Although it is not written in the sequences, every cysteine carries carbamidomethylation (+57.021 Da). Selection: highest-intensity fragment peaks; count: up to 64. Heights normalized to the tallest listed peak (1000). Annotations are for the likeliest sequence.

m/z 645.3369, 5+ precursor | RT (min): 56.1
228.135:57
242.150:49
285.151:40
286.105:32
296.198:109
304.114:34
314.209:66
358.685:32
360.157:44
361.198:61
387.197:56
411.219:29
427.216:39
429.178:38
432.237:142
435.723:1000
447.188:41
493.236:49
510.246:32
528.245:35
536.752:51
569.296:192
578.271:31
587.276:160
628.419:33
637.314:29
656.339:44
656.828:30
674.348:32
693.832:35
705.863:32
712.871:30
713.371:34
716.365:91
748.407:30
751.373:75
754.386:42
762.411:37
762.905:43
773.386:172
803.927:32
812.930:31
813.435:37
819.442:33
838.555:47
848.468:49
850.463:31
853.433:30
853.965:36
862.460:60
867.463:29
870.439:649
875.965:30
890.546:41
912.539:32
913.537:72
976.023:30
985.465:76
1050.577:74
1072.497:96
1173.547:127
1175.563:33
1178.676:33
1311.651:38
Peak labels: 361.198: y2, 432.237: y3, 569.296: y4, 285.151: y4^2+, 716.365: y5, 358.685: y5^2+, 773.386: y6, 387.197: y6^2+, 870.439: y7, 435.723: y7^2+, 985.465: y8, 493.236: y8^2+, 1072.497: y9, 536.752: y9^2+, 1173.547: y10, 587.276: y10^2+, 693.832: y12^2+, 314.209: b3, 890.546: b8, 1050.577: b9, 1178.676: b10, 812.930: b14^2+, 862.460: b15^2+, 976.023: b17^2+, 578.271: y10-H2O^2+, 296.198: b3-H2O, 803.927: b14-H2O^2+, 228.135: LN internal, 286.105: TSD-H2O internal, 304.114: TSD internal, 360.157: PDF internal, 447.188: PDFS internal, 510.246: PGFHA internal, 813.435: b14^2+ isotope
Leading candidate: VTLVLNHLCKPDFSVINVTSDPGFHAWR - 99%
Modifications: only the fixed ones | Matched intensity: 77% | Cleavages seen: 17 of 27 | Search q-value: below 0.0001 | Species: Gibberella zeae | Measured neutral mass: 3221.648 Da

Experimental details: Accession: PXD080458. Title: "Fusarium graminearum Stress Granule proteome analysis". The specimen is from Fusarium graminearum. Experimental condition: extract: stress granule-enriched fraction. For digestion, trypsin was used. Spectra from Q Exactive.